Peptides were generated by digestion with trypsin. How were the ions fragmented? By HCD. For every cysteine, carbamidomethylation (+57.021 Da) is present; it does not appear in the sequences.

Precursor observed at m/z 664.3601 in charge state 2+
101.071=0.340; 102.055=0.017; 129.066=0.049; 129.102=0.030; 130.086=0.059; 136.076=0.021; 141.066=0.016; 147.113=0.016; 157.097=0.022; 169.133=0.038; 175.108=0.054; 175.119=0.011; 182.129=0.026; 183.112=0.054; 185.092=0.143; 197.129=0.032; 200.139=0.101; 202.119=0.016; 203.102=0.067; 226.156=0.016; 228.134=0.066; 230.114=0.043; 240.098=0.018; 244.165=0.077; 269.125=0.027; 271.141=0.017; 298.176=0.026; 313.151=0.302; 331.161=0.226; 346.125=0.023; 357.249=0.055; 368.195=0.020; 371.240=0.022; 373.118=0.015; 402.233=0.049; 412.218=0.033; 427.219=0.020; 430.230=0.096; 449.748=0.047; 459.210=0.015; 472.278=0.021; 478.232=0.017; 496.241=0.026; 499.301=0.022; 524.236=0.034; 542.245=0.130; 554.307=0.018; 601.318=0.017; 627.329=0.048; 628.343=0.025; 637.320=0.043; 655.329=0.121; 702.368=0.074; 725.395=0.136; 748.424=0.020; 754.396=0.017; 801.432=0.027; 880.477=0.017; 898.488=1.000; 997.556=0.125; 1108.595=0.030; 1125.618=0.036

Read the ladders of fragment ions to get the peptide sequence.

In neutral form, the 2+ precursor at m/z 664.3601 has a mass of 1326.706 Da.

y ions in order from the C-terminus, measured from water plus a proton (19.018):
y1 147.113: +128.095 = K
y2 244.165: +97.052 = P
y3 357.249: +113.084 = L/I
y4 472.278: +115.029 = D
y5 601.318: +129.040 = E
y6 702.368: +101.050 = T
y7 801.432: +99.064 = V
y8 898.488: +97.056 = P
y9 997.556: +99.068 = V
y10 1125.618: +128.062 = Q
Last y ion to MH+: 202.09 = a mass that would fit A + M, or T + T

b ladder from the N-terminus, baseline proton = 1.007:
b2 203.102: +202.095 = a mass that would fit A + M, or T + T
b3 331.161: +128.059 = Q
b4 430.230: +99.069 = V

Putting the steps together: [gap 202.095]QVPVTEDLPK. This is not a full sequence. Each L may be isoleucine.

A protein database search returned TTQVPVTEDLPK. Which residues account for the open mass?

202.095: TT, 202.095 by calculation
The peptide's calculated mass is 1326.703 Da.

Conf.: 99%
Fragment assignments: y8 at 898.488; immonium Q at 101.071; b3-H2O at 313.151; b3 at 331.161; b2-H2O at 185.092; internal-PVTED at 542.245; y9 at 997.556; internal-PVTEDL at 655.329; internal-QV-CO at 200.139; b4 at 430.230; y2 at 244.165; y6 at 702.368; b2 at 203.102; internal-QV at 228.134; y1-NH3 at 130.086; y3 at 357.249; a2 at 175.108; a4 at 402.233; y8(2+) at 449.748; internal-TQ at 230.114; internal-VP-CO at 169.133; y10 at 1125.618; b4-H2O at 412.218; internal-VP at 197.129; y1-H2O at 129.102; y10-NH3 at 1108.595; y7 at 801.432; internal-PVT at 298.176; internal-TED at 346.125; y4 at 472.278; internal-PVTE at 427.219; y10-H2O(2+) at 554.307; immonium E at 102.055; y5 at 601.318; y8-H2O at 880.477; y1 at 147.113; internal-TQ-CO at 202.119; y2-H2O at 226.156; internal-TEDL at 459.210